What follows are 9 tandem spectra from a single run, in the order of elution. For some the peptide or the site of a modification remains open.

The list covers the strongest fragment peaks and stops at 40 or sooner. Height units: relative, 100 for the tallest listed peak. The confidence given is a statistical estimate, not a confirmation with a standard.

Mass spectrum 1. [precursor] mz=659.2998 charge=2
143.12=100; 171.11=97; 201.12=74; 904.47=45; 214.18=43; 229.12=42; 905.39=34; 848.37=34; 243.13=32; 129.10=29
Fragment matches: y8+ 848.37 | y9+ 905.39 | b2+ 229.12 | a2+ 201.12
Likeliest peptide: VESPGADDDGTVR
Match confidence: 90%
Molecular formula: C52H84N16O24
Calculated mass: 1316.5844 Da
Observed mass: 1316.585 Da
Residues the ladder does not order: V1-E2, S3-P4, A6-R13

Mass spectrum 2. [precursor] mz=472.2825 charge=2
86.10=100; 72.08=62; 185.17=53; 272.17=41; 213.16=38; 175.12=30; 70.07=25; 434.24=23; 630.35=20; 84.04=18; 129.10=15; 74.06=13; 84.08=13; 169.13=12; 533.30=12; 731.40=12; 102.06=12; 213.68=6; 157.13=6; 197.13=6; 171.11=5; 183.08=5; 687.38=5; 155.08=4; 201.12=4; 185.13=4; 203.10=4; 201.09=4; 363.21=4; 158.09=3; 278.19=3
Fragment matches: y1+ 175.12 | y4+ 434.24 | y5+ 533.30 | y6+ 630.35 | y7+ 731.40 | b2+ 213.16 | y1-NH3+ 158.09 | a2+ 185.17 | internal-PV-CO 169.13 | internal-PV 197.13 | internal-VT 201.12 | imm. P 70.07 | imm. V 72.08 | imm. T 74.06 | imm. L/I 86.10
Likeliest peptide: IVTPVSTAR
Match confidence: 99%
Molecular formula: C41H74N12O13
Calculated mass: 942.5498 Da
Observed mass: 942.550 Da
Residues the ladder does not order: I1-V2, S6-A8

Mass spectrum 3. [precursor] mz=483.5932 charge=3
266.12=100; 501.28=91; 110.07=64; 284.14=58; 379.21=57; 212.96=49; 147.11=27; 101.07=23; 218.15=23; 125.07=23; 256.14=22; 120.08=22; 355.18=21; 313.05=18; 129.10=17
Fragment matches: y1+ 147.11 | y2+ 218.15 | y4+ 501.28 | b3+ 266.12 | b4+ 379.21 | y1-H2O+ 129.10 | a2+ 101.07 | internal-PW-CO 256.14 | internal-PW 284.14 | internal-PWA 355.18 | imm. H 110.07
Likeliest peptide: AGHIPSAQSVPWAK
Match confidence: 90%
Molecular formula: C66H101N19O18
Calculated mass: 1447.7572 Da
Protein match: Sulfurtransferase (RSA3_13020, A0A147F583)
Observed mass: 1447.758 Da
Residues the ladder does not order: A1-H3, P5-V10, P11-W12

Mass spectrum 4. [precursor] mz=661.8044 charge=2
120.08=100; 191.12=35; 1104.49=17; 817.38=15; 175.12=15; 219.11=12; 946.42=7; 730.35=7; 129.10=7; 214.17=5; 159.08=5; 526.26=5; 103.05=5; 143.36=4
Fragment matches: y1+ 175.12 | y4+ 526.26 | y6+ 730.35 | y7+ 817.38 | y8+ 946.42 | y10+ 1104.49 | b2+ 219.11 | a2+ 191.12 | internal-GT 159.08 | imm. F 120.08
Likeliest peptide: FAGTESGFSYTR
Match confidence: 99%
Molecular formula: C59H83N15O20
Calculated mass: 1321.5939 Da
Observed mass: 1321.594 Da
Residues the ladder does not order: F1-A2, G3-T4, G7-F8, S9-T11

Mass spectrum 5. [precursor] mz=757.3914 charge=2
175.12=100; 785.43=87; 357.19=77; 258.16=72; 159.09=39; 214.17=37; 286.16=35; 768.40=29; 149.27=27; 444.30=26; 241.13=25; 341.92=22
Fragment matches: y1+ 175.12 | y3+ 444.30 | y6+ 785.43 | b2+ 286.16 | b3+ 357.19 | y6-NH3+ 768.40 | a2+ 258.16 | imm. W 159.09
Likeliest peptide: WVALSGDPEDIRR
Match confidence: 90%
Molecular formula: C66H104N20O21
Calculated mass: 1512.7685 Da
Observed mass: 1512.768 Da
Residues the ladder does not order: W1-V2, L4-D7, P8-D10, I11-R12

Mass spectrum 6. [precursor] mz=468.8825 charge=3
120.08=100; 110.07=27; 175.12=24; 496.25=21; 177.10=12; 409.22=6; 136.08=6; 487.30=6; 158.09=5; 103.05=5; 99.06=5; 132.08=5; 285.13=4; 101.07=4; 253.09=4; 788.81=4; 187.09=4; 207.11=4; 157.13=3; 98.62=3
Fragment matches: y1+ 175.12 | y3+ 409.22 | y4+ 496.25 | y1-NH3+ 158.09 | b2-H2O+ 187.09 | a2+ 177.10 | internal-HD 253.09 | internal-FH 285.13 | imm. H 110.07 | imm. F 120.08
Likeliest peptide: GFFHDGTFSSFR
Match confidence: 90%
Molecular formula: C66H85N17O18
Calculated mass: 1403.6258 Da
Observed mass: 1403.626 Da
Residues the ladder does not order: G1-F8, S10-F11

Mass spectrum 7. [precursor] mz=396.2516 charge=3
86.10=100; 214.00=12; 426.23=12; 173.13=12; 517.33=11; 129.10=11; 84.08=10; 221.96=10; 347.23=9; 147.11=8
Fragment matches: y1+ 147.11 | y3+ 347.23 | y5+ 517.33 | y1-H2O+ 129.10 | imm. K-NH3 84.08 | imm. L/I 86.10
Likeliest peptide: DKLISLGLSLK
Match confidence: 90%
Molecular formula: C54H99N13O16
Calculated mass: 1185.7333 Da
Protein match: DNA-directed RNA polymerase subunit alpha (NMQ05_14460, A0ACD4B485)
Observed mass: 1185.733 Da
Residues the ladder does not order: D1-L6, G7-L8, S9-L10

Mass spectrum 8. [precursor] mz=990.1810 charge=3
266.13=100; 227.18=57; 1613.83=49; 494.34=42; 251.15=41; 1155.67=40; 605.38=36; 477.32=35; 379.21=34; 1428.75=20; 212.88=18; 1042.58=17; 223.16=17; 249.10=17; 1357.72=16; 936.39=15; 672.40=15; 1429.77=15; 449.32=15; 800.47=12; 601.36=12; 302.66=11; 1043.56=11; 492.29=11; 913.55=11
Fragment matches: y5+ 601.36 | y6+ 672.40 | y7+ 800.47 | y8+ 913.55 | y9+ 1042.58 | y10+ 1155.67 | y12+ 1357.72 | y13+ 1428.75 | y15+ 1613.83 | b2+ 227.18 | b4+ 477.32 | b5+ 605.38 | a4+ 449.32 | internal-IH-CO 223.16 | internal-IH 251.15 | internal-HQ 266.13 | internal-IHQ 379.21 | internal-LIHQ 492.29
Likeliest peptide: ILIHQPAMGEAGHGQASDIEIQAAEILR
Match confidence: 90%
Molecular formula: C128H210N38O41S
Calculated mass: 2967.5236 Da
Protein match: ATP-dependent Clp protease proteolytic subunit (clpP, A0A147EXZ9)
Observed mass: 2967.521 Da
Residues the ladder does not order: I3-H4, P6-H13, G14-Q15, S17-D18, A24-R28

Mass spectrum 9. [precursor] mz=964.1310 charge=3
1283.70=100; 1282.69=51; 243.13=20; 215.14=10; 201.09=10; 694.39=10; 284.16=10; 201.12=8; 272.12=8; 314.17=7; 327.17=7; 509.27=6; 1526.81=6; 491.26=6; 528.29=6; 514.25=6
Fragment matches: y6+ 694.39 | b2+ 243.13 | b3+ 314.17 | b5+ 514.25 | a2+ 215.14
Likeliest peptide: LEAEALAGSPYDHRDDIVEDLAATYR
Match confidence: 60%
Observed mass: 2889.371 Da

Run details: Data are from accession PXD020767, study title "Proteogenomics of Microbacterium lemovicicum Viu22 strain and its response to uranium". Sample source (organism): Microbacterium sp. LEw-1055. Conditions of this sample: strain: Viu22. Enzymatic digestion was performed using trypsin. Spectrometer: Q Exactive HF.